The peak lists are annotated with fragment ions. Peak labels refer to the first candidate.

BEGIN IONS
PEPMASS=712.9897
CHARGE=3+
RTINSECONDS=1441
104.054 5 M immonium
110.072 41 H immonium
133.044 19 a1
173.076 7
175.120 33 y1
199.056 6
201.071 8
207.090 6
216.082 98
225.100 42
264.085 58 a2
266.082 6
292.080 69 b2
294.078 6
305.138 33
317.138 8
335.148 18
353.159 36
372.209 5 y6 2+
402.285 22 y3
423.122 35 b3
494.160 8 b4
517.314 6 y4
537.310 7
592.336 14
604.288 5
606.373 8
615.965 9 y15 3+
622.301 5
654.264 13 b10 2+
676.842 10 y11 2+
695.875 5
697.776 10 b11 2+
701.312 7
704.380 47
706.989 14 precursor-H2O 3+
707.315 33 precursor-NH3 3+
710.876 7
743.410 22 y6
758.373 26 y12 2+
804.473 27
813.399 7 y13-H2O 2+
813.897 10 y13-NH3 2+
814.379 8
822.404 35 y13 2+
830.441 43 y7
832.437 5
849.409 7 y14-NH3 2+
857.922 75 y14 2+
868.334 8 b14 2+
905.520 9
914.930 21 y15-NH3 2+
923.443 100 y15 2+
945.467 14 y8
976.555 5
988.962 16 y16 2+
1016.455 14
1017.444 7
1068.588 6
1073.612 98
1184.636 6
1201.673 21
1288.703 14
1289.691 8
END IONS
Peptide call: C[Carbamidomethyl]MMAQYNRHDSPEDVKR (secure, 99%)
Monoisotopic mass: 2135.9299 Da
Bond coverage: 12 of 16
Protein: Stress-induced-phosphoprotein 1 (STIP1, P31948)
Position in protein: 471-487
Taxon: Homo sapiens

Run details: Biological source: Homo sapiens. Experimental condition: extract: whole proteome; method: triplex SILAC (light/medium/heavy), basic reversed-phase fractionation, Q Exactive; silac mix: light DMSO, medium lenalidomide 1 uM, heavy lenalidomide 10 uM; fraction: 17. The proteins had been digested by trypsin. Fragmented using HCD.